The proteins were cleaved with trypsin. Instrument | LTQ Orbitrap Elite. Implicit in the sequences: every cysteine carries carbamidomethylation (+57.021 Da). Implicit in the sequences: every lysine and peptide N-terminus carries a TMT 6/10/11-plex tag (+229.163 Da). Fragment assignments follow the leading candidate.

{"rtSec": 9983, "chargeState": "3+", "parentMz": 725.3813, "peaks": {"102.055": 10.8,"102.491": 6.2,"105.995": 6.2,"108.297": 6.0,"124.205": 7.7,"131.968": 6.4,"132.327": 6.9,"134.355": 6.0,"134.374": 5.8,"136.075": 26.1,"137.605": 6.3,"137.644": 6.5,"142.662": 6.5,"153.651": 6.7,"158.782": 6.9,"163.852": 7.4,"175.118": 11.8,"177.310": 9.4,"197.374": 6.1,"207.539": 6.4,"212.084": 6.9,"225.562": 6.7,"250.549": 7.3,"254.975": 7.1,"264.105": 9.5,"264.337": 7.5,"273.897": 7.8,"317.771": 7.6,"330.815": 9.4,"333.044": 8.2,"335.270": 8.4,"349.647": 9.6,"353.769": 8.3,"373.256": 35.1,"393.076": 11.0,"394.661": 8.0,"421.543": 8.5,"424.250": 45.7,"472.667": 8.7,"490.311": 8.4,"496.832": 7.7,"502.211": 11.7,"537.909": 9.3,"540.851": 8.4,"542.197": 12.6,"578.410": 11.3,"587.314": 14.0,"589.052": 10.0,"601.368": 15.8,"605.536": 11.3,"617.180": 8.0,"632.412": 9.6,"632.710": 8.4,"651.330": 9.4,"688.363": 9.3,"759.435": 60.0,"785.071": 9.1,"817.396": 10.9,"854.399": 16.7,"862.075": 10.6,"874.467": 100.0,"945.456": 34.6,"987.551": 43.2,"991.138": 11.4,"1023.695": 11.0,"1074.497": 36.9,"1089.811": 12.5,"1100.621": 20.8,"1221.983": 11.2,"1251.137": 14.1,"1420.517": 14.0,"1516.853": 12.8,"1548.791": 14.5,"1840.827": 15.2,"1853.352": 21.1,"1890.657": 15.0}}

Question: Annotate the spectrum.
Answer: 102.055 -> imm. E; 136.075 -> imm. Y; 175.118 -> y1; 373.256 -> y3; 424.250 -> b2; 587.314 -> b3; 601.368 -> y5; 688.363 -> b4; 759.435 -> y7; 817.396 -> b5; 874.467 -> y8; 945.456 -> b7; 987.551 -> y9; 1074.497 -> b8; 1100.621 -> y10

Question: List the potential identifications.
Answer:
  GHYTEGAELIDSALDVVR, probability 0.99

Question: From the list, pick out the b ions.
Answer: b2, b3, b4, b5, b7 and b8.

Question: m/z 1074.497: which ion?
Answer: The peak at m/z 1074.497 is b8: the first 8 residues (GHYTEGAE), charge 1+.